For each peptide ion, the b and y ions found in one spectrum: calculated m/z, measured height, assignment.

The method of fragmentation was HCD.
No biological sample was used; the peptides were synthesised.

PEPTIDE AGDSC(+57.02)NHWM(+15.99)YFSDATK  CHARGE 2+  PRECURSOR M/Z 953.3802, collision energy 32
147.113 [999] y1
248.160 [955] y2
319.198 [646] y3
434.225 [501] y4
521.257 [705] y5
668.325 [297] y6
742.257 [838] b7
788.321 [277] y12++
831.388 [559] y7
831.837 [271] y13++
928.337 [608] b8
978.424 [230] y8
1075.372 [367] b9
1164.503 [432] y9
1238.435 [371] b10
1301.562 [255] y10
1587.563 [250] b13

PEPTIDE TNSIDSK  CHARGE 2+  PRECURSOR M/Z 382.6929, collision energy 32
147.113 [239] y1
216.098 [234] b2
234.145 [999] y2
303.130 [57] b3
349.172 [565] y3
462.256 [132] y4
549.288 [466] y5
663.331 [165] y6

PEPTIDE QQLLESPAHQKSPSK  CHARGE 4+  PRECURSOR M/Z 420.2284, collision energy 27
147.113 [68] y1
234.145 [38] y2
257.124 [119] b2
327.182 [301] y9+++
331.198 [131] y3
356.193 [99] y10+++
370.208 [262] b3
406.225 [215] y7++
418.230 [87] y4
436.902 [14] y12+++
441.743 [183] y8++
483.293 [161] b4
490.270 [999] y9++
511.267 [12] b14+++
533.786 [652] y10++
546.325 [41] y5
598.307 [236] y11++
612.335 [126] b5
654.849 [73] y12++
674.383 [83] y6
811.442 [63] y7
882.479 [15] y8

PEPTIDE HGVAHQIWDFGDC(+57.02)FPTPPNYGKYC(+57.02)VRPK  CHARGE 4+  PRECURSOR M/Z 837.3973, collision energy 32
147.113 [39] y1
195.088 [42] b2
244.166 [55] y2
294.156 [35] b3
315.659 [350] b6++
365.193 [52] b4
372.201 [154] b7++
400.267 [23] y3
465.241 [37] b8++
493.591 [64] y12+++
499.335 [22] y4
502.252 [151] b5
522.754 [279] b9++
585.808 [27] y9++
596.288 [65] b10++
624.799 [58] b11++
630.311 [137] b6
642.830 [42] y10++
659.366 [45] y5
682.313 [136] b12++
691.356 [138] y11++
739.882 [999] y12++
743.395 [174] b7
762.328 [92] b13++
790.406 [80] y13++
822.429 [83] y6
838.932 [210] y14++
912.467 [65] y15++
929.474 [49] b8
992.482 [39] y16++
1007.545 [48] y8
1044.501 [63] b9
1078.506 [30] y18++
1170.609 [33] y9
1381.704 [81] y11
1478.757 [92] y12

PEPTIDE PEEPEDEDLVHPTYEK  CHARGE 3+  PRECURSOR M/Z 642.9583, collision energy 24
147.113 [150] y1
227.103 [529] b2
276.155 [30] y2
356.145 [549] b3
387.693 [138] y6++
437.227 [43] y7++
439.219 [30] y3
493.769 [75] y8++
540.266 [37] y4
551.282 [63] y9++
582.241 [43] b5
615.804 [81] y10++
637.319 [711] y5
645.778 [140] b11++
673.317 [44] y11++
737.838 [55] y12++
774.378 [296] y6
786.365 [999] y13++
826.360 [31] b14++
850.886 [241] y14++
873.446 [83] y7
890.881 [80] b15++
915.407 [148] y15++
941.337 [133] b8
986.531 [26] y8
1054.421 [64] b9
1153.490 [69] b10

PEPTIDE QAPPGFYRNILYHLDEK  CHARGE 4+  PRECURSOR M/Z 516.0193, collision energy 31
147.113 [345] y1
200.103 [167] b2
276.155 [701] y2
297.156 [29] b3
321.166 [116] y5++
391.182 [162] y3
459.240 [47] y7++
504.266 [307] y4
556.623 [125] y13+++
588.974 [999] y14+++
621.325 [930] y15+++
638.988 [41] b16+++
641.325 [317] y5
732.386 [38] y11++
804.389 [232] y6
805.920 [34] y12++
834.431 [262] y13++
882.957 [726] y14++
917.463 [118] b8
917.473 [118] y7

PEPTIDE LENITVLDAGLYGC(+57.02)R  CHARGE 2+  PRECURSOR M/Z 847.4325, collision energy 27
175.119 [100] y1
243.134 [265] b2
357.177 [712] b3
392.171 [176] y3
470.261 [181] b4
555.234 [208] y4
571.309 [72] b5
670.377 [147] b6
725.340 [365] y6
796.377 [427] y7
911.404 [720] y8
1024.488 [989] y9
1123.556 [597] y10
1224.604 [999] y11
1337.688 [117] y12
1451.731 [61] y13

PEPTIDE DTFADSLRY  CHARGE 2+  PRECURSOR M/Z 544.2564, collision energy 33
182.081 [71] y1
217.082 [208] b2
338.182 [40] y2
364.150 [49] b3
435.187 [17] b4
436.219 [22] y7++
451.266 [52] y3
538.298 [423] y4
653.325 [793] y5
724.362 [999] y6
871.431 [643] y7

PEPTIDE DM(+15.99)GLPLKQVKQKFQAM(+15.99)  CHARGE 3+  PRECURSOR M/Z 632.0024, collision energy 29
166.053 [265] y1
237.090 [115] y2
263.070 [184] b2
320.091 [394] b3
433.175 [111] b4
448.737 [32] y7++
512.217 [44] y4
562.300 [25] y9++
626.348 [203] y10++
731.416 [999] y12++
768.371 [76] y6
787.958 [39] y13++
816.469 [407] y14++
829.458 [31] b14++
864.977 [53] b15++
896.466 [71] y7
899.466 [35] b8
995.534 [64] y8
1123.593 [38] y9

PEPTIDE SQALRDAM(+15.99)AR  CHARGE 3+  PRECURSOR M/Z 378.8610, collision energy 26
175.119 [61] y1
216.098 [116] b2
246.156 [10] y2
336.177 [42] b6++
368.182 [32] y6++
424.724 [65] y7++
460.243 [999] y8++
464.229 [10] y4
524.272 [37] y9++

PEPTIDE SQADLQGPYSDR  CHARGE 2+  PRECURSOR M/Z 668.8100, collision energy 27
175.119 [123] y1
216.098 [709] b2
287.135 [219] b3
290.146 [58] y2
377.178 [117] y3
402.162 [232] b4
411.691 [15] y7++
515.246 [185] b5
540.241 [31] y4
561.265 [22] y10++
625.294 [71] y11++
637.294 [345] y5
643.305 [97] b6
694.315 [999] y6
700.326 [34] b7
822.374 [459] y7
935.458 [197] y8
1050.485 [268] y9
1121.522 [457] y10

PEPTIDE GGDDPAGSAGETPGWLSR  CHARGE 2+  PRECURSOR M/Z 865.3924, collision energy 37
115.050 [87] b2
175.119 [264] y1
230.077 [292] b3
262.151 [194] y2
345.104 [292] b4
375.235 [247] y3
442.157 [87] b5
513.194 [128] b6
561.314 [54] y4
570.215 [97] b7
618.336 [81] y5
657.247 [68] b8
693.344 [37] y14++
715.389 [999] y6
728.285 [42] b9
816.436 [462] y7
945.479 [161] y8
1002.500 [769] y9
1073.537 [560] y10
1160.569 [394] y11
1217.591 [850] y12
1288.628 [426] y13
1385.681 [240] y14